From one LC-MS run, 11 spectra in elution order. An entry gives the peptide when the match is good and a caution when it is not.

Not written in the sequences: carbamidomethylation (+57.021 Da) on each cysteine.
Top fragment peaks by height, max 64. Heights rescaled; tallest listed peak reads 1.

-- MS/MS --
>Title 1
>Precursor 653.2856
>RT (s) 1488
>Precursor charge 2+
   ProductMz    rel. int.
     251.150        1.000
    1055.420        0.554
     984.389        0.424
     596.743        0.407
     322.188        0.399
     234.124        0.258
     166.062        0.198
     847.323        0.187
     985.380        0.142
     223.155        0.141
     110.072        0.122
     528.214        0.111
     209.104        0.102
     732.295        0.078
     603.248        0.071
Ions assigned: 603.248 y5, 732.295 y6 +E, 847.323 y7 +D, 984.389 y8 +H, 1055.420 y9 +A, 528.214 y9²⁺, 596.743 y10²⁺ +H, 251.150 b2 +LH, 322.188 b3 +A, 223.155 a2, 209.104 HA internal, 110.072 imm. H
Rank 1: LHAHDEAN(-nh3)QCK
Posterior probability: 0.50
Not ruled out: LHAHDEANQ(-nh3)CK [0.25]
Measured neutral mass: 1304.557 Da

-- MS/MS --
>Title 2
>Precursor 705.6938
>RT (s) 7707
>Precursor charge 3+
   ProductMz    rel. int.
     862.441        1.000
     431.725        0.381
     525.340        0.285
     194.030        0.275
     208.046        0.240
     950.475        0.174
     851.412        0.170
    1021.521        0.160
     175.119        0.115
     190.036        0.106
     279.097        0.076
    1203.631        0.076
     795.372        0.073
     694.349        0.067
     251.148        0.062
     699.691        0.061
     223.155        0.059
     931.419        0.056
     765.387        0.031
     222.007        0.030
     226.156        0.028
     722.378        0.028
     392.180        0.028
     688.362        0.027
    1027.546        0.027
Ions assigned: 175.119 y1 +R, 694.349 y5, 765.387 y6 +A, 862.441 y7 +P, 431.725 y7²⁺, 795.372 y13²⁺, 226.156 b2 +KP, 525.340 b5 +SVL, 699.691 p-NH3³⁺
Rank 1: KPSVLPWDNNTPADEKFR selected as M+1
Posterior probability: 0.90
Monoisotopic mass: 2113.0593 Da | Bonds covered: 6 of 17 | Measured neutral mass: 2114.060 Da (M+1 peak) | Order taken from the database: K1-P2, S3-L5, P6-T11, D14-F17

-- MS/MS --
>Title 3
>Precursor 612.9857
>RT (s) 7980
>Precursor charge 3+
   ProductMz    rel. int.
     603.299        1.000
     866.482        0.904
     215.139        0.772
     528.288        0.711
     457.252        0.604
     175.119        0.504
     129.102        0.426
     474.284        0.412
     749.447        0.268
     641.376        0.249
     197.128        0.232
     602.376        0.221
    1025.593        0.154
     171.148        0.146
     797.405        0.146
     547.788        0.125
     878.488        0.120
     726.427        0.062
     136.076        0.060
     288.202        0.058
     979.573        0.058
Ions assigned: 175.119 y1 +R, 457.252 y4 +GPQ, 528.288 y5 +A, 641.376 y6 +L, 866.482 y8 +PQ, 979.573 y9 +L, 797.405 y14²⁺, 215.139 a2, 136.076 imm. Y
Rank 1: ELANYEHLPQLAGPQR selected as M+1
Posterior probability: 0.90
Monoisotopic mass: 1834.9326 Da | Bonds covered: 7 of 15 | Measured neutral mass: 1835.935 Da (M+1 peak) | Order taken from the database: E1-L2, A3-H7, P9-Q10, G13-Q15

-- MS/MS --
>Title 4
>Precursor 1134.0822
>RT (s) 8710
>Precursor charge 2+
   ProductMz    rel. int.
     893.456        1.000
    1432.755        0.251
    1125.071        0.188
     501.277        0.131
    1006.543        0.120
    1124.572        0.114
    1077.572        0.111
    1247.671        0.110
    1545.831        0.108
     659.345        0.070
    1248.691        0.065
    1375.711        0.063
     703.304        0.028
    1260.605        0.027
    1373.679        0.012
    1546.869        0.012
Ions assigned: 501.277 y4, 659.345 y6 +GT, 893.456 y8 +PH, 1006.543 y9 +I, 1077.572 y10 +A, 1247.671 y12 +GI, 1375.711 y13 +Q, 1432.755 y14 +G, 1545.831 y15 +L, 1260.605 b13, 1373.679 b14 +I, 703.304 b7-H2O, 1124.572 p-H2O²⁺, 1125.071 p-NH3²⁺
Rank 1: EAQGSTFLGQGIAIPHGTPQTR selected as M+1
Posterior probability: 0.90
Monoisotopic mass: 2265.1502 Da | Bonds covered: 9 of 21 | Measured neutral mass: 2266.150 Da (M+1 peak) | Order taken from the database: E1-F7, G11-I12, P15-H16, G17-T18, P19-R22

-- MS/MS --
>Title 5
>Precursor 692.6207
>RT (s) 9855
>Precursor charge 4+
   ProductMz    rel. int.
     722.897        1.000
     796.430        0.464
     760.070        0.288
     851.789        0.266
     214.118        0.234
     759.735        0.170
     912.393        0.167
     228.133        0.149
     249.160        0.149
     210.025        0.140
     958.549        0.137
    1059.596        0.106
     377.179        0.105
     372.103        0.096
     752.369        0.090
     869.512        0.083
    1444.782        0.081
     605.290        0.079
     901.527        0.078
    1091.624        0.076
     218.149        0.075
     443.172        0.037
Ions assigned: 218.149 y2 +AK, 901.527 y9, 958.549 y10 +G, 1059.596 y11 +T, 759.735 y22³⁺, 851.789 y24³⁺ +YL, 214.118 b2 +NV, 377.179 b3 +Y, 760.070 y22³⁺ isotope
Rank 1: NVYLGEYTRPDGTKLTGPSLSSLVAK selected as M+1
Posterior probability: 0.90
Monoisotopic mass: 2765.4600 Da | Bonds covered: 7 of 25 | Measured neutral mass: 2766.454 Da (M+1 peak) | Order taken from the database: N1-V2, G5-L15, P18-V24, A25-K26

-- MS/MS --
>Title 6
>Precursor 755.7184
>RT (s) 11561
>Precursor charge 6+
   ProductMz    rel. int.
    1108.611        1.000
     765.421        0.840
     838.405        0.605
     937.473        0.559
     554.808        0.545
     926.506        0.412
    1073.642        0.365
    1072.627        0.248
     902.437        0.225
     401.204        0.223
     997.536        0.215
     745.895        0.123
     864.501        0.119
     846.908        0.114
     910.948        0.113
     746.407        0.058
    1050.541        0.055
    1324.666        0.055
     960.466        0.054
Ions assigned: 846.908 y14²⁺, 910.948 y15²⁺ +Q, 960.466 y16²⁺ +V, 838.405 b8, 937.473 b9 +V, 1050.541 b10 +L, 902.437 y15-NH3²⁺
Rank 1: LSTNHGDIVLQLDAEKAPLTTENFVQYVKDGHYNGTVFHR selected as M+2
Posterior probability: 0.55
Measured neutral mass: 4528.267 Da (M+2 peak)

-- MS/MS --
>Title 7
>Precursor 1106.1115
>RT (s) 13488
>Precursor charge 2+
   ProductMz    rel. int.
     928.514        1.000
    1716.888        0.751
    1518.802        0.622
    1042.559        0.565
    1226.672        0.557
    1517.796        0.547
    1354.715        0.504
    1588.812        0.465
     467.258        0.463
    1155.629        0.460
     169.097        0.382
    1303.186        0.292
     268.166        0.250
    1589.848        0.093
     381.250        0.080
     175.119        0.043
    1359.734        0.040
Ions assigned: 175.119 y1 +R, 928.514 y8, 1042.559 y9 +N, 1155.629 y10 +L, 1226.672 y11 +A, 1354.715 y12 +Q, 1517.796 y13 +Y, 1588.812 y14 +A, 1716.888 y15 +Q, 169.097 PA internal, 268.166 PAV internal, 381.250 LPAV internal, 467.258 PAVQA internal, 1518.802 y13 isotope
Rank 1: ILPAVQAYQALNPLTEAELR selected as M+1
Posterior probability: 0.90
Monoisotopic mass: 2209.2107 Da | Bonds covered: 9 of 19 | Measured neutral mass: 2210.208 Da (M+1 peak) | Order taken from the database: I1-V5, P13-L19

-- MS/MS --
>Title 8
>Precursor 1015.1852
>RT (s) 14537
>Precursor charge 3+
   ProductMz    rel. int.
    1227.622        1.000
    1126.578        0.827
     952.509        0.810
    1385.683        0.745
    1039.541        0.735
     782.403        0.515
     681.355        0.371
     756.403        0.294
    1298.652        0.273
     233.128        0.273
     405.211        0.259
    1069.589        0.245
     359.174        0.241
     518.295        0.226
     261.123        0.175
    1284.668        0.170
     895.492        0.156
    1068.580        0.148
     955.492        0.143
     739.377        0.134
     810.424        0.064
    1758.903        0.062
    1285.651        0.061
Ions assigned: 405.211 y3 +TER, 518.295 y4 +L, 681.355 y5 +Y, 782.403 y6 +T, 895.492 y7 +L, 952.509 y8 +G, 1039.541 y9 +S, 1126.578 y10 +S, 1227.622 y11 +T, 1298.652 y12 +A, 1385.683 y13 +S, 1758.903 y16 +PYL, 359.174 b3 +VVC, 756.403 b7, 955.492 b9 +AQ, 1068.580 b10 +I, 1284.668 b12 +DT, 739.377 b7-NH3, 810.424 b8-NH3, 233.128 PY-CO internal, 261.123 PY internal, 1069.589 b10 isotope
Rank 1: VVCLGNLAQIDTPYLSATSSGLTYLTER selected as M+1
Posterior probability: 0.99
Monoisotopic mass: 3041.5380 Da | Bonds covered: 16 of 27 | Measured neutral mass: 3042.534 Da (M+1 peak) | Order taken from the database: V1-C3, L4-L7, A8-Q9, D11-T12, P13-L15, T26-R28

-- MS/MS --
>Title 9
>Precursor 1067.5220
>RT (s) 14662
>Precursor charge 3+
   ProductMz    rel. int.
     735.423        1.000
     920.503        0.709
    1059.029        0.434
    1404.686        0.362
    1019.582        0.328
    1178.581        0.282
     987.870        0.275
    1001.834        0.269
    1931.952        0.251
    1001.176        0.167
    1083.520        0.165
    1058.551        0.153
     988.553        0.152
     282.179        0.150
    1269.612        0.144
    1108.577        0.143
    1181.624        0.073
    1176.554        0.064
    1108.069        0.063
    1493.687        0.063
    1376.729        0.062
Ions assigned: 735.423 y6, 920.503 y8 +GQ, 1019.582 y9 +V, 1376.729 y12 +DEL, 1931.952 y17, 1058.551 y19²⁺ +AI, 1108.069 y20²⁺ +V, 1181.624 y21²⁺ +F, 1108.577 y20²⁺ isotope
Rank 1: ITYCNDAFVAISGFTYDELVGQPHNLVR selected as M+1
Posterior probability: 0.85
Monoisotopic mass: 3198.5444 Da | Bonds covered: 8 of 27 | Measured neutral mass: 3199.544 Da (M+1 peak) | Order taken from the database: I1-A7, A10-I11, S12-Y16, D17-L19, G21-Q22, P23-R28

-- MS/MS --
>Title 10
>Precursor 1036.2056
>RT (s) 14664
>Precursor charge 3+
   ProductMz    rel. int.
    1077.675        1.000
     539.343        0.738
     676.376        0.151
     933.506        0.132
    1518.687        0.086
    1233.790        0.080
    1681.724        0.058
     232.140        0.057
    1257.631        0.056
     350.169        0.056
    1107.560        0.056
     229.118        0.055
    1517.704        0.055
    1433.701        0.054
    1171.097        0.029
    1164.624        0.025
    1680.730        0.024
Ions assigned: 232.140 y2 +GR, 933.506 y9, 1107.560 y20²⁺, 350.169 b3 +SYV
Rank 1: SYVLEWIGERPLIDYSHLTLTLASDGR selected as M+2
Posterior probability: 0.60
Measured neutral mass: 3105.595 Da (M+2 peak)

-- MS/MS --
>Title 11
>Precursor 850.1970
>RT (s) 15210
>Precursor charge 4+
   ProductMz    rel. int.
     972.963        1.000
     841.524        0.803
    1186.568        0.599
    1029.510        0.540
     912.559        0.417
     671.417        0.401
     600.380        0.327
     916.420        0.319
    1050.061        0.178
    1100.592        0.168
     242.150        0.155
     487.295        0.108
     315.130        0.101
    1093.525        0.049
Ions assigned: 487.295 y4, 600.380 y5 +L, 671.417 y6 +A, 841.524 y8 +GL, 912.559 y9 +A, 916.420 b17²⁺, 972.963 b18²⁺ +I, 1029.510 b19²⁺ +L, 1093.525 b20²⁺ +Q, 1186.568 b22²⁺ +AD, 242.150 QL internal, 315.130 QAD internal
Rank 1: LWSEAQHDQLAAHGSAEILQADLAGLALQLAR selected as M+1
Posterior probability: 0.90
Monoisotopic mass: 3395.7586 Da | Bonds covered: 10 of 31 | Measured neutral mass: 3396.759 Da (M+1 peak) | Order taken from the database: L1-E17, A21-D22, G25-L26, Q29-R32

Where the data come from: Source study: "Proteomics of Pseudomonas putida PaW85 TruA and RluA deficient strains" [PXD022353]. Sample organism: Pseudomonas putida KT2440. The sample: strain: PaW85 (KT2440 isogenic); material: whole cells; genotype: truA deletion; medium: M9 glucose + casamino acids; time: mid-log phase. The protein sample was treated with trypsin for digestion. The instrument was LTQ Orbitrap XL.